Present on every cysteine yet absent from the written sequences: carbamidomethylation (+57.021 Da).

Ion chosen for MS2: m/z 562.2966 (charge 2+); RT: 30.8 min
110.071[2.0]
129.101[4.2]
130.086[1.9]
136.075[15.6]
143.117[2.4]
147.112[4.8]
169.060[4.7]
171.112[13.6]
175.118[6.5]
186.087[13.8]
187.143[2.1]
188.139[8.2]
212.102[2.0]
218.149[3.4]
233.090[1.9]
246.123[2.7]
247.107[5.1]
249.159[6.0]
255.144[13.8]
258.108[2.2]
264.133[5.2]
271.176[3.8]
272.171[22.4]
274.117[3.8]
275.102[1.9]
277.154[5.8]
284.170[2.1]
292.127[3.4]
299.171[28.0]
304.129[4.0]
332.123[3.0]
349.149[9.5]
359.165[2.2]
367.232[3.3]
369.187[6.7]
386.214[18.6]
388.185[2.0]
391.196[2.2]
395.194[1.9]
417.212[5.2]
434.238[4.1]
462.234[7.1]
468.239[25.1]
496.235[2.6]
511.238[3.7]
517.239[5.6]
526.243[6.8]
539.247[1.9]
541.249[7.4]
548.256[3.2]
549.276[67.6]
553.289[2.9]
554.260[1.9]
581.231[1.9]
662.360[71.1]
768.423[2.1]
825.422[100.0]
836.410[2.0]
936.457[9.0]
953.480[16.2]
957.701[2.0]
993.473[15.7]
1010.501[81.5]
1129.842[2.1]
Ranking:
* IGQYLYNPR [confident]
Calculated mass: 1122.5822 Da; Mass error: -3.2 ppm; Intensity explained: 80%; Species: Flavobacterium johnsoniae; Precursor neutral mass: 1122.579 Da
Fragment ions:
825.422	y6
1010.501	y8
662.360	y5
549.276	y4
299.171	b3
272.171	y2
386.214	y3
953.480	y7
993.473	y8-NH3
136.075	immonium Y
255.144	y2-NH3
186.087	GQ internal
171.112	b2
349.149	GQY internal
936.457	y7-NH3
462.234	b4
369.187	y3-NH3
175.118	y1
249.159	YL-CO internal
277.154	YL internal
264.133	QY-CO internal
434.238	a4
271.176	a3
292.127	QY internal
553.289	parent-H2O++
143.117	a2
391.196	LYN internal
212.102	NP internal
554.260	YLYN internal

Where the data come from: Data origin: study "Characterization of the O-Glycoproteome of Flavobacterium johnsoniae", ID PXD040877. Taxonomy: Flavobacterium johnsoniae UW101. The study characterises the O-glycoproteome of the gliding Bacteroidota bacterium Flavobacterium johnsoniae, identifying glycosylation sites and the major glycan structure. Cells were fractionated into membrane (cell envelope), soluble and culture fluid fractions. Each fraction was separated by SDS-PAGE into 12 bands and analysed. Experimental condition: strain: UW101; extract: SDS-PAGE gel bands, trypsin digest. Peptides were generated by digestion with trypsin. What were the spectra measured on? Orbitrap Fusion Lumos.